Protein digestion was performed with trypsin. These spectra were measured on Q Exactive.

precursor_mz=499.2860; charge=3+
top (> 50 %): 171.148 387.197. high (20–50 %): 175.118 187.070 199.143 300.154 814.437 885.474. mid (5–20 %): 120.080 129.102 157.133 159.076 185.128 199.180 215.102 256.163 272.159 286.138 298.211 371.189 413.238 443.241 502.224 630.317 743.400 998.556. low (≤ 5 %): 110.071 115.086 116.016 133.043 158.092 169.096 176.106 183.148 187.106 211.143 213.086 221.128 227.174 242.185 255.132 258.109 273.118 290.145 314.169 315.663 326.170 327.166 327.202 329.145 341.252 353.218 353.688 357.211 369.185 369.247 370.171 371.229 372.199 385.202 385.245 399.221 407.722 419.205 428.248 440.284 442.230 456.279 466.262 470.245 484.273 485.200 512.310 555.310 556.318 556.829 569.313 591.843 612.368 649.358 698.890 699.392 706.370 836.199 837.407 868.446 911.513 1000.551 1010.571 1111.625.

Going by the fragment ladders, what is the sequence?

The 3+ precursor at m/z 499.2860 corresponds to a neutral mass of 1494.836 Da.

The y series is read from the C-terminus and starts from water plus a proton (19.018):
y1 175.118: +156.100 = R
y2 290.145: +115.027 = D
y3 387.197: +97.052 = P
y4 502.224: +115.027 = D
y5 630.317: +128.093 = K
y6 743.400: +113.083 = L/I
y7 814.437: +71.037 = A
y8 885.474: +71.037 = A
y9 998.556: +113.082 = L/I
Remaining mass between the last y ion and MH+: 497.29 = a gap, not read here

b ladder, read from the N-terminal end, beginning with a proton (1.007):
b2 199.143: +198.136 = tentatively V + V
b3 314.169: +115.026 = D
b4 385.202: +71.033 = A

Across the two ladders, b 385.202 to the complement of y 998.556: 113.09 = L/I

Together the steps give (198.136 Da)DALLAALKDPDR, with each open stretch written as its mass. Read L as L or I.

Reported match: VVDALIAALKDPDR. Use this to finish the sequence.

The gap of 198.136 is VV, calculated 198.137.
Its calculated mass is 1494.841 Da, and the precursor gives 1494.836.

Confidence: very strong, 99%
Identified fragments: 171.148 [a2], 387.197 [y3], 300.154 [internal-DAL], 885.474 [y8], 175.118 [y1], 187.070 [internal-DA], 814.437 [y7], 199.143 [b2], 998.556 [y9], 286.138 [internal-VDA], 743.400 [y6], 630.317 [y5], 443.241 [y8(2+)], 502.224 [y4], 185.128 [internal-AL], 215.102 [internal-VD], 413.238 [internal-DALI], 256.163 [internal-IAA], 159.076 [internal-DA-28], 199.180 [internal-LI-28], 298.211 [internal-ALI], 157.133 [internal-AL-28], 556.318 [y10(2+)], 399.221 [internal-VDAL], 314.169 [b3], 649.358 [y12(2+)], 369.247 [internal-ALIA], 407.722 [y7(2+)], 227.174 [internal-LI], 370.171 [y3-17], 428.248 [internal-ALKD], 315.663 [y5(2+)], 591.843 [y11(2+)], 242.185 [internal-LK], 187.106 [internal-VD-28], 213.086 [internal-DP], 868.446 [y8-17], 290.145 [y2], 273.118 [y2-17], 466.262 [y13(3+)], 485.200 [y4-17], 699.392 [y13(2+) M+1], 158.092 [y1-17], 357.211 [a4], 698.890 [y13(2+)], 369.185 [y3-18], 385.202 [b4]